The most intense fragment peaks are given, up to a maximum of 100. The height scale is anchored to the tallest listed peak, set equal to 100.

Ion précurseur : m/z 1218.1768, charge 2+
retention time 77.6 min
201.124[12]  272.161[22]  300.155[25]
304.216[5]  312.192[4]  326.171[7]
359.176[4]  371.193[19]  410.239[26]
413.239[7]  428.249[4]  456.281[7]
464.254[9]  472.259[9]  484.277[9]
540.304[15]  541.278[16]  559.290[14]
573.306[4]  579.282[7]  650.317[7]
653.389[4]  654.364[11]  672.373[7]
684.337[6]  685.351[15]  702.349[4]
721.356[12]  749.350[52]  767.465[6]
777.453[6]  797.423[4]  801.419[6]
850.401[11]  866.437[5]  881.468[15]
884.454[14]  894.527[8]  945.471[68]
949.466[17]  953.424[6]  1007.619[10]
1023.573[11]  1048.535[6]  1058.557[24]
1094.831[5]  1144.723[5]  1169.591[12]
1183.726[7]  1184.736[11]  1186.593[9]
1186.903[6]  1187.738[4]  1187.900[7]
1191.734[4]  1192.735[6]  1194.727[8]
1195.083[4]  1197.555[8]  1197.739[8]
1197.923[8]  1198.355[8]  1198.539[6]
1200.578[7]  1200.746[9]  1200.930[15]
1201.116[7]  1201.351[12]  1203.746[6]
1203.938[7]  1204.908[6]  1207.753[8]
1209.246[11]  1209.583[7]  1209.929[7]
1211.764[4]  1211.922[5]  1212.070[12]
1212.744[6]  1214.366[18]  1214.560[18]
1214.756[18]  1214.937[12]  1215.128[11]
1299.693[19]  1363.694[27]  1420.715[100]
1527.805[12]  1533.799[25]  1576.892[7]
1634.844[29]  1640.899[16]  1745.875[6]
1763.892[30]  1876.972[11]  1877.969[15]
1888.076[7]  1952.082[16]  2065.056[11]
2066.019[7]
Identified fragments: 749.350 (y7) | 945.471 (y9 +PV) | 1058.557 (y10 +L) | 1299.693 (y12 +LQ) | 1527.805 (y14 +DI) | 1640.899 (y15 +L) | 1952.082 (y18 +PTI) | 300.155 (b3 +LAD) | 413.239 (b4 +I) | 484.277 (b5 +A) | 1023.573 (b10) | 685.351 (y7-CH4SO) | 881.468 (y9-CH4SO) | 1169.591 (y11-NH3) | 1576.892 (y15-CH4SO) | 1888.076 (y18-CH4SO) | 777.453 (b8-H2O) | 272.161 (a3) | 456.281 (a5) | 312.192 (PTI internal) | 371.193 (ADIA internal) | 540.304 (PTILD internal) | 653.389 (PTILDI internal)
Proposed sequence: LADIAPTILDILQLPVPAEM(ox)TGK (prob. 0.99)
Modified residues: oxidation on M20
Calculated monoisotopic mass: 2434.3393 Da
Precursor error: -0.1 ppm
Matched intensity: 32%
Bond coverage: 10 of 22
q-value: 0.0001
From protein: 2,3-bisphosphoglycerate-independent phosphoglycerate mutase (gpmI, P74507)
Protein's organism: Synechocystis sp.
Observed mass: 2434.339 Da
Order not shown by the fragments: L1-D3, P6-I8, L12-Q13, P15-V16, P17-K23
Likely also present: SIAVGMIETLGFPAVVEAADSMVK, charge 2, m/z 1218.13; its peaks: 201.124 (b2) | 428.249 (b5) | 464.254 (y4) | 559.290 (b6) | 579.282 (y5) | 650.317 (y6) | 672.373 (b7) | 721.356 (y7) | 801.419 (b8) | 850.401 (y8) | 949.466 (y9) | 1048.535 (y10) | 1363.694 (y13) | 1420.715 (y14) | 1533.799 (y15) | 1634.844 (y16) | 1763.892 (y17) | 1876.972 (y18)

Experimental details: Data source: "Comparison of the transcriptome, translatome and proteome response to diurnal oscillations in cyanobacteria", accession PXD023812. Sampled organism(s): Synechocystis sp. PCC 6803 substr. GT-I. Sample conditions: strain: PCC 6803 substrain GT-I; material: cells; medium: BG-11; setting: turbidostat photobioreactor, artificial day-night light regime, 7% CO2. Cleavage enzyme: trypsin. Peptides were fragmented with HCD and the spectra were recorded on Q Exactive HF.